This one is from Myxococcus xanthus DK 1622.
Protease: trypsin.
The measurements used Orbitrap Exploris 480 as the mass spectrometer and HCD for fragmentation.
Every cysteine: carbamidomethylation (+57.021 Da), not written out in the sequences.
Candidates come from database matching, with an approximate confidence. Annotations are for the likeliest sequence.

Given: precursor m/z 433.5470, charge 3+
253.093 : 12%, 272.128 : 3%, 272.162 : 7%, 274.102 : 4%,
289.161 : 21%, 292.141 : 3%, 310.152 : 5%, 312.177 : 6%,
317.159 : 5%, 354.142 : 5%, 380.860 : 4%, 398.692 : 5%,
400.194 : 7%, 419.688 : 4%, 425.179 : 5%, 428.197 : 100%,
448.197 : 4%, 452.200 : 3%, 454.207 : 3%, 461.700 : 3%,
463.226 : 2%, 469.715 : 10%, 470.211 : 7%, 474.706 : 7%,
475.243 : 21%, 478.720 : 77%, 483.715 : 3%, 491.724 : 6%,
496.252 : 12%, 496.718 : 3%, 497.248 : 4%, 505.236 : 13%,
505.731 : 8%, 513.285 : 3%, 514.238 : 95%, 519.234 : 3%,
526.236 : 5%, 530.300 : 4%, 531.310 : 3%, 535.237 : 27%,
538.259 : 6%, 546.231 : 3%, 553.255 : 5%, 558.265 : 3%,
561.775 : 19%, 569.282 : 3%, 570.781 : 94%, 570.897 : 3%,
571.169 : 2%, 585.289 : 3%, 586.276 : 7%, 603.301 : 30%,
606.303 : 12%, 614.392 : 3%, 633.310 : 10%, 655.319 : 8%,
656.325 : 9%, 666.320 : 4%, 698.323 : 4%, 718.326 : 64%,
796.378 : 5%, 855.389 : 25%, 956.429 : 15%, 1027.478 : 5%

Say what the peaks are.
y3 at 289.161, y4 at 475.243, y5 at 603.301, y6 at 718.326, y7 at 855.389, y7^2+ at 428.197, y8 at 956.429, y8^2+ at 478.720, y9 at 1027.478, y9^2+ at 514.238, y10^2+ at 570.781, y11^2+ at 606.303, b3 at 272.162, b9^2+ at 505.731, y5-17 at 586.276, y7-17^2+ at 419.688, y8-18^2+ at 469.715, y8-17^2+ at 470.211, y9-18^2+ at 505.236, y10-18^2+ at 561.775, int(HD) at 253.093, int(ATH-18) at 292.141, int(ATH) at 310.152, int(THD) at 354.142, int(ATHD) at 425.179

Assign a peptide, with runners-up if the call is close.
SALATHDQWGGR
Probability correct: 99%

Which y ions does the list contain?
y3, y4, y5, y6, y7, y8, y9, y10 and y11.